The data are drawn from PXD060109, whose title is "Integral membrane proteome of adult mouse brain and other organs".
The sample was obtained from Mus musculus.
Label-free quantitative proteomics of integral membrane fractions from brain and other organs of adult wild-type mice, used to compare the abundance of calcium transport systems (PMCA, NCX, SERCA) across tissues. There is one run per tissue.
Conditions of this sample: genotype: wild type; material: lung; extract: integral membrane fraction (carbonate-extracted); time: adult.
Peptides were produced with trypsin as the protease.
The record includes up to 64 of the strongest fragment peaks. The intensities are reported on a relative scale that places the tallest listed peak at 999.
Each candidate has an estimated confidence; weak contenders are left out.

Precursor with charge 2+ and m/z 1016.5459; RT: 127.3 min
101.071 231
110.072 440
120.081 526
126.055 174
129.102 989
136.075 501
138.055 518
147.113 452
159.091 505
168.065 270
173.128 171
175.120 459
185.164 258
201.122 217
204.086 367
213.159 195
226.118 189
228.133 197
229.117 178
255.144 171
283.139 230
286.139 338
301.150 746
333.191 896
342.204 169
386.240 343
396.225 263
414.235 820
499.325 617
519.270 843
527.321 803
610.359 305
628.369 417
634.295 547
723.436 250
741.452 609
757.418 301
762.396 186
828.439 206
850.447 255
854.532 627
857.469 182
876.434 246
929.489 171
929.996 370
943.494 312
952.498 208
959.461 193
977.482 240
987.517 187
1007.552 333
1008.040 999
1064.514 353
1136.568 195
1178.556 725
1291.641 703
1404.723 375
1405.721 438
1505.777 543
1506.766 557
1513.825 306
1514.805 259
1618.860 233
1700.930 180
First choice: KGDILTLLNSTNKDWWK
Confidence in the match: 0.99
Chemical formula: C93H146N24O27
Monoisotopic mass: 2031.0789 Da
Precursor error: -0.8 ppm
Backbone bonds with an ion: 15 of 16
Neutral mass: 2031.077 Da
Peak labels: 129.102 -> y_1-H2O | 147.113 -> y_1 | 159.091 -> imm W | 201.122 -> int. DI-CO | 228.133 -> int. LN | 229.117 -> int. DI | 283.139 -> b_3-H2O | 286.139 -> int. GDI | 301.150 -> b_3 | 333.191 -> y_2 | 342.204 -> int. DIL | 386.240 -> a_4 | 396.225 -> b_4-H2O | 414.235 -> b_4 | 499.325 -> a_5 | 519.270 -> y_3 | 527.321 -> b_5 | 610.359 -> b_6-H2O | 628.369 -> b_6 | 634.295 -> y_4 | 723.436 -> b_7-H2O | 741.452 -> b_7 | 757.418 -> b_14++ | 762.396 -> y_5 | 850.447 -> b_15++ | 854.532 -> b_8 | 857.469 -> y_14-H2O++ | 876.434 -> y_6 | 943.494 -> b_16++ | 952.498 -> y_16++ | 959.461 -> y_7-H2O | 977.482 -> y_7 | 1007.552 -> precursor-H2O++ | 1008.040 -> precursor-NH3++ | 1064.514 -> y_8 | 1178.556 -> y_9 | 1291.641 -> y_10 | 1404.723 -> y_11 | 1405.721 -> y_11 isotope | 1505.777 -> y_12 | 1513.825 -> b_14 | 1618.860 -> y_13